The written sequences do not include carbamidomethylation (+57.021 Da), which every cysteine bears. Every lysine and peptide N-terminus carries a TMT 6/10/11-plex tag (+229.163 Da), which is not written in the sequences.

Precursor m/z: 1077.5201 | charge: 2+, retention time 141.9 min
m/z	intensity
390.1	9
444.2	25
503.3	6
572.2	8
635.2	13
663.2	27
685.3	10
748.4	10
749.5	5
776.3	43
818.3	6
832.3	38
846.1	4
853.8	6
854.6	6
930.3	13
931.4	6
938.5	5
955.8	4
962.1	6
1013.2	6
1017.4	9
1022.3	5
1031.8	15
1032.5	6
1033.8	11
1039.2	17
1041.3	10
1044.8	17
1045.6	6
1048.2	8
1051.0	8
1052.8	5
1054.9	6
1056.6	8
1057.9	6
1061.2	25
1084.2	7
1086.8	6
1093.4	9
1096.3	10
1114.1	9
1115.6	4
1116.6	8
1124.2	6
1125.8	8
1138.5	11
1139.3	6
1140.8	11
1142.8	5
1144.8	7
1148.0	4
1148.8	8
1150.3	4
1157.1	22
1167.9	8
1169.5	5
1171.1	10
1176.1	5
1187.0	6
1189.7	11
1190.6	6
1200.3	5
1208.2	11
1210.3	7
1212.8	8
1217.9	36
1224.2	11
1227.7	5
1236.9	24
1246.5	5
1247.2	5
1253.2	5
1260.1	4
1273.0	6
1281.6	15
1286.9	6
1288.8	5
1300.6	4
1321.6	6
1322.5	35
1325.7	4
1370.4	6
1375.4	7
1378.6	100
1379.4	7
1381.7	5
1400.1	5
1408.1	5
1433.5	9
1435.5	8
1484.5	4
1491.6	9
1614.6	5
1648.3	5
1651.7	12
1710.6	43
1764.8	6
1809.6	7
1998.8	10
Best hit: CLCLPGYGGDLCDVGLR (99%)
Elemental formula: C88[13C]4H149N24[15N]O28S3
Calculated mass: 2153.0271 Da
Precursor error: -0.7 ppm
Explained intensity: 41%
Protein match: Brevican core protein (BCAN, Q96GW7)
Protein positions: 670-686
Taxon: Homo sapiens
Measured neutral mass: 2153.026 Da
Stretches of unproven order: G6-Y7, G9-D10, C12-D13, G15-R17
Fragment assignments:
444.2 → y(4)
832.3 → y(7) +LCD
1281.6 → y(12)
1378.6 → y(13) +P
1491.6 → y(14) +L
1651.7 → y(15) +C
1764.8 → y(16) +L
390.1 → b(1) +C
503.3 → b(2) +L
663.2 → b(3) +C
776.3 → b(4) +L
1093.4 → b(7) +PGY
1150.3 → b(8) +G
1322.5 → b(10) +GD
1435.5 → b(11) +L
1710.6 → b(13) +CD
1809.6 → b(14) +V
635.2 → a(3)
748.4 → a(4)
930.3 → b(6) or y(8)-NH3
1379.4 → y(13) iso1

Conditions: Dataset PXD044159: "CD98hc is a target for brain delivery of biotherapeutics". The sample comes from Homo sapiens. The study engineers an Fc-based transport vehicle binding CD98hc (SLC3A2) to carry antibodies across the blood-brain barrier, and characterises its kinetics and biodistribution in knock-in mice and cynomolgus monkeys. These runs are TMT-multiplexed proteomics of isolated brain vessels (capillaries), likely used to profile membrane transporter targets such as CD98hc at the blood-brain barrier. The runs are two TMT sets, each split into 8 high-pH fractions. Enzymatic digestion was performed using trypsin. Fragmentation: CID; instrument: Orbitrap Fusion. Fragment m/z values are accurate only to about 0.5.